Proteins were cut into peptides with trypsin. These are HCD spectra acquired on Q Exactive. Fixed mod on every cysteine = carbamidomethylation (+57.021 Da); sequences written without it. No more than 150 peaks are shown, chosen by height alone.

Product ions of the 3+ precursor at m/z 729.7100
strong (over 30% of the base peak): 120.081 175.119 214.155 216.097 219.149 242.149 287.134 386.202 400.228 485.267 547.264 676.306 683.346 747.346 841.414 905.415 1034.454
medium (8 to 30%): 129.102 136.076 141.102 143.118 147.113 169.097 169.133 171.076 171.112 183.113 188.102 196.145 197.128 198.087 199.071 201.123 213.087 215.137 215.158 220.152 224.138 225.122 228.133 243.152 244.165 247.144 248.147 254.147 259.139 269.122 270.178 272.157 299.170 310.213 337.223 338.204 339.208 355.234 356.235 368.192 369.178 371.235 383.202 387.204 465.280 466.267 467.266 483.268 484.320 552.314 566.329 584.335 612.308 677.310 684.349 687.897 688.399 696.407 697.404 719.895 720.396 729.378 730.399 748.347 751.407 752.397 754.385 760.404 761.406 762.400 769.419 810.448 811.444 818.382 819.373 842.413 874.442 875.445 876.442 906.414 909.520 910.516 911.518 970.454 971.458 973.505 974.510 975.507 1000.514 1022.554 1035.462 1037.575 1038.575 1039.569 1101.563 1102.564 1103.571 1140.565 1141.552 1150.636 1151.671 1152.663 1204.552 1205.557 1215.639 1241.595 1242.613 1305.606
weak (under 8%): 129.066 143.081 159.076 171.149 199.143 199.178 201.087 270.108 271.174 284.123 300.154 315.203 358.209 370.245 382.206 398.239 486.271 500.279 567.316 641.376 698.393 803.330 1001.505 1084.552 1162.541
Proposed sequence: NTAVVVGAGLTGLESAAEM(ox)PQR (99%)
Formula: C91H155N27O33S; Monoisotopic mass: 2186.1001 Da; Precursor mass error: +3.7 ppm; Intensity explained: 51%; Measured neutral mass: 2186.108 Da
Fragment ions: y1+ 175.12; a2+ 188.10; b2-H2O+ 198.09; b2-NH3+ 199.07; b2+ 216.10; internal-VGA 228.13; internal-AGL 242.15; internal-AGL isotope 243.15; internal-TAV-H2O 254.15; a3+ 259.14; b3-H2O+ 269.12; b3-NH3+ 270.11; internal-TAV 272.16; b3+ 287.13; internal-GAGL 299.17; internal-GLE 300.15; internal-VVVG 355.23; a4+ 358.21; b4-H2O+ 368.19; b4-NH3+ 369.18; y3-NH3+ 383.20; b4+ 386.20; b4+ isotope 387.20; y3+ 400.23; b5-H2O+ 467.27; y4-CH4SO+ 483.27; b5+ 485.27; b5+ isotope 486.27; y4+ 547.26; b6-H2O+ 566.33; b6-NH3+ 567.32; b6+ 584.34; y5-CH4SO+ 612.31; y5+ 676.31; y5+ isotope 677.31; y6-CH4SO+ 683.35; y6-CH4SO+ isotope 684.35; y6+ 747.35; y6+ isotope 748.35; b9-H2O+ 751.41; b9-NH3+ 752.40; y7-CH4SO+ 754.39; b9+ 769.42; y7+ 818.38; y8-CH4SO+ 841.41; y8-CH4SO+ isotope 842.41; y8+ 905.42; y8+ isotope 906.41; y9-CH4SO+ 970.45; y9-CH4SO+ isotope 971.46; b12-H2O+ 1022.55; y9+ 1034.45; y9+ isotope 1035.46; y11-CH4SO+ 1140.57; y11+ 1204.55; y11+ isotope 1205.56; y12+ 1305.61